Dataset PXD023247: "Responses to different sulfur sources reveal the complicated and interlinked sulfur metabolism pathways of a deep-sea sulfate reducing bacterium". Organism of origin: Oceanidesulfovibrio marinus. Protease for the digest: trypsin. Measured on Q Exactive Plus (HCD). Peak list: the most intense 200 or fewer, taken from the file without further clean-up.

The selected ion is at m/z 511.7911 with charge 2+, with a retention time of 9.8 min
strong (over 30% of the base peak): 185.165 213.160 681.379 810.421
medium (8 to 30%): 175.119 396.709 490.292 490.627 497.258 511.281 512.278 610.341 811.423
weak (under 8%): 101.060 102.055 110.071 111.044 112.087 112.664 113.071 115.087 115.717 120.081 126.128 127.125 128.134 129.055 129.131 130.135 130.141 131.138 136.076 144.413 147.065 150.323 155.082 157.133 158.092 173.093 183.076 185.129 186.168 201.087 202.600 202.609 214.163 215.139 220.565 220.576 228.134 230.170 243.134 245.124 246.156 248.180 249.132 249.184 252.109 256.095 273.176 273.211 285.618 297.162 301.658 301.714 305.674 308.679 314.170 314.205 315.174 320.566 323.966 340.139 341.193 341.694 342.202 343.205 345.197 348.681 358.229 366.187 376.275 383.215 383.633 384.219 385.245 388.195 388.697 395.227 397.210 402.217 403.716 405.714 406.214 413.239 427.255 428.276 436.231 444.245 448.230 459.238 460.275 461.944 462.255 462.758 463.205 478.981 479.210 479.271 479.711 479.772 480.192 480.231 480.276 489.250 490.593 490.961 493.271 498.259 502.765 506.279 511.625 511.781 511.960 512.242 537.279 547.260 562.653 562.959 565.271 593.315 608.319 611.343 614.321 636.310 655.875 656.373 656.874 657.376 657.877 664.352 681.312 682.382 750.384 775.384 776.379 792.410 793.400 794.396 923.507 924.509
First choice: VIEALNHAR
Posterior probability: 99%
Modifications: none | Monoisotopic mass: 1021.5669 Da | Protein's organism: Oceanidesulfovibrio marinus
Explained peaks: E immonium at 102.055 | H immonium at 110.071 | R-17 immonium at 112.087 | tag reporter at 126.128 | tag reporter at 127.125 | tag reporter at 128.134 | tag reporter at 129.131 | tag reporter at 130.135 | tag reporter at 130.141 | tag reporter at 131.138 | int AL-28 at 157.133 | y1-17 at 158.092 | int EA-28 at 173.093 | y1 at 175.119 | int EA-18 at 183.076 | int AL at 185.129 | a2 at 185.165 | a2 isotope at 186.168 | int EA at 201.087 | b2 at 213.160 | b2 isotope at 214.163 | int IE-28 at 215.139 | int LN at 228.134 | int IE at 243.134 | y2 at 246.156 | y4^2 at 249.132 | int NH at 252.109 | y5-17^2 at 297.162 | y5^2 at 305.674 | int IEA at 314.170 | a3 at 314.205 | int IEA isotope at 315.174 | y6^2 at 341.193 | y6^2 isotope at 341.694 | b3 at 342.202 | b3 isotope at 343.205 | y3-17 at 366.187 | y3 at 383.215 | y3 isotope at 384.219 | a4 at 385.245 | b4-18 at 395.227 | y7-18^2 at 396.709 | y7-18^2 isotope at 397.210 | y7^2 at 405.714 | y7^2 isotope at 406.214 | b4 at 413.239 | int IEAL at 427.255 | int ALNH at 436.231 | y8^2 at 462.255 | y8^2 isotope at 462.758 | y4-17 at 480.231 | y4 at 497.258 | y4 isotope at 498.259 | y5-17 at 593.315 | y5 at 610.341 | y5 isotope at 611.343 | y6-17 at 664.352 | y6 at 681.379 | y6 isotope at 682.382 | y7-18 at 792.410 | y7-17 at 793.400 | y7-17 isotope at 794.396 | y7 at 810.421 | y7 isotope at 811.423 | y8 at 923.507 | y8 isotope at 924.509